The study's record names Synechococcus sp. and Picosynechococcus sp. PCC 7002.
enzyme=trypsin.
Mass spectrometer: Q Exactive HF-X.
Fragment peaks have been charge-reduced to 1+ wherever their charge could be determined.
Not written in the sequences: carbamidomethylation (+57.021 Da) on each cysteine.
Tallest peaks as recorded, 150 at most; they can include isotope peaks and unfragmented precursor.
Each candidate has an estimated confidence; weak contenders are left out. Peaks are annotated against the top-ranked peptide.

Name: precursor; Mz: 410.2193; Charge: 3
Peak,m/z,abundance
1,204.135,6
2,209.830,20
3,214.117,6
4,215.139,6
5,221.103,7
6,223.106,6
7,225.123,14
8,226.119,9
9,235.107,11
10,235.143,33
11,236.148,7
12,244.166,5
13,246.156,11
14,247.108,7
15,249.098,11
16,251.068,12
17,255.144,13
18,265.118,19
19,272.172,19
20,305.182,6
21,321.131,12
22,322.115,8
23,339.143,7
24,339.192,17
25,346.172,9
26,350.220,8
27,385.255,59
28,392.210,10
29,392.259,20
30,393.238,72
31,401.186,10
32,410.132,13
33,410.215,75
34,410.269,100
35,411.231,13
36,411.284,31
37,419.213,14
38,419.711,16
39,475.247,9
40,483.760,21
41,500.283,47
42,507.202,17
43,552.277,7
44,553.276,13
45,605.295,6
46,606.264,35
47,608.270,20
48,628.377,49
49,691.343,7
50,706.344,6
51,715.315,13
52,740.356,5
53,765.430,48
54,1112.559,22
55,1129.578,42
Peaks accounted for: 272.172 = y(2) | 385.255 = y(3) | 500.283 = y(4) | 628.377 = y(5) | 765.430 = y(6) | 483.760 = y(8)++ | 1129.578 = y(9) | 255.144 = y(2)-NH3 | 475.247 = y(8)-NH3++ | 1112.559 = y(9)-NH3 | 235.143 = a(2) | 321.131 = int(SNH-H2O) | 339.143 = int(SNH) | 236.148 = a(2) isotope
Proposed peptide: VYSNHKDLPR
Estimated probability: 0.99
PTMs: none
Chemical formula: C54H85N17O16
Calculated monoisotopic mass: 1227.6360 Da
Precursor mass error: +0.0 ppm
Intensity explained: 36%
Backbone bonds with an ion: 7 of 9
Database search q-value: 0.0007
Protein: Small ribosomal subunit protein uS8 (rpsH, B1XJS6)